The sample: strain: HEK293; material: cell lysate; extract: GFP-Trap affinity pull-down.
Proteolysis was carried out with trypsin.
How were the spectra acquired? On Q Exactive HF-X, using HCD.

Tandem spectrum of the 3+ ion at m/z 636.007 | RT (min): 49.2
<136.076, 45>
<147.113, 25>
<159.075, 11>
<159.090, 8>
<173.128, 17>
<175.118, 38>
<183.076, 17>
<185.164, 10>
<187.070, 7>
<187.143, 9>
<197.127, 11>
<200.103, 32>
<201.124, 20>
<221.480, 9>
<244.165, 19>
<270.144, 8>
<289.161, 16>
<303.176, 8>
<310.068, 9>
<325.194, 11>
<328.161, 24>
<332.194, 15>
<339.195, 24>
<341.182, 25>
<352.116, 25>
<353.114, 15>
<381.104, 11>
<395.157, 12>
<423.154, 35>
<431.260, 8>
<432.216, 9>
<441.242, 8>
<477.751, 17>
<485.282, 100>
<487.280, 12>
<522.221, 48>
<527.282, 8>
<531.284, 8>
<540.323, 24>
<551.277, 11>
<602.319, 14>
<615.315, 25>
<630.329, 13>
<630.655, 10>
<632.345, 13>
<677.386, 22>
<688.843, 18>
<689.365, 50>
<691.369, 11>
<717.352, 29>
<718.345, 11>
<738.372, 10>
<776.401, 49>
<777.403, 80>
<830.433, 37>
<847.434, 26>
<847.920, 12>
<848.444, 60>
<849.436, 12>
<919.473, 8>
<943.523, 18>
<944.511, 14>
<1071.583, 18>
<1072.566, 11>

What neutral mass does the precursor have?
1904.999 Da, i.e. (m/z − 1.00728) × 3.

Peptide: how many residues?
16 amino acid residues.

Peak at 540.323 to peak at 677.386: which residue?
The gap comes to 137.063. The residue that fits is histidine (H), residue mass 137.059.

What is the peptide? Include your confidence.
- RAQLAHYNFQFVVGQK 99%

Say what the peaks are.
136.076: Imm-Y
147.113: y1
332.194: y3
339.195: b6^2
431.260: y4
477.751: b8^2
540.323: b5
551.277: b9^2
615.315: b10^2
630.329: parent-NH3^3
677.386: b6
688.843: b11^2
738.372: b12^2
Likely interfering peptide: AQQLLDAVEQR (2+, m/z 635.84): y1 175.118, b2 200.103, y2 303.176, b3 328.161, y3 432.216, b4 441.242, y4 531.284, y6 717.352, y7 830.433, y8 943.523, y9 1071.583